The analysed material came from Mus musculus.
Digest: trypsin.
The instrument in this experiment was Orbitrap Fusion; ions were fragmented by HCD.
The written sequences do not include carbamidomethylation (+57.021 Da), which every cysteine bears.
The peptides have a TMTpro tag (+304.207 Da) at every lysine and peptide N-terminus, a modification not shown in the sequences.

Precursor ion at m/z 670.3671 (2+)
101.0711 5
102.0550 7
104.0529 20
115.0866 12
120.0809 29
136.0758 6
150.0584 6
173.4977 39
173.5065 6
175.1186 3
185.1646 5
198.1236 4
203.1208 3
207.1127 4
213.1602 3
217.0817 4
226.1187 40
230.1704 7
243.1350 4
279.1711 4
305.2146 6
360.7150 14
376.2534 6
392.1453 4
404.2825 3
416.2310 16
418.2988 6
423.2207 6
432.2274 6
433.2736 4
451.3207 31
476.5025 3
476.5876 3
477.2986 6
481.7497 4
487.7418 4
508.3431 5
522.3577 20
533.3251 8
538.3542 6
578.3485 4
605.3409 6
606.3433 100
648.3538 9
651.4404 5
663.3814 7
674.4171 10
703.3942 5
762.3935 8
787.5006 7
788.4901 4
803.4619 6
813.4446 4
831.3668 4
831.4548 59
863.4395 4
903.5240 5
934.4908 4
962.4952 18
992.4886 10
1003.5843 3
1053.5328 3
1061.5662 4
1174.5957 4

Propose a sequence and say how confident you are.
ATEPQMVLF
P(correct): 99%

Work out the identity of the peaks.
b3+	606.3433
b5+	831.4548
imm F	120.0809
imm M	104.0529
b6+	962.4952
imm E	102.0550
a5+	803.4619
cleaved tag	305.2146
b1+	376.2534
b2+	477.2986
b4+	703.3942
imm Q	101.0711
y2+	279.1711
b7+	1061.5662
a3+	578.3485
b5-H2O+	813.4446
y7+	863.4395

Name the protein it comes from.
Pre-mRNA-processing-splicing factor 8 (Prpf8, Q99PV0), residues 1909 to 1917.

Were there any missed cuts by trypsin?
None present.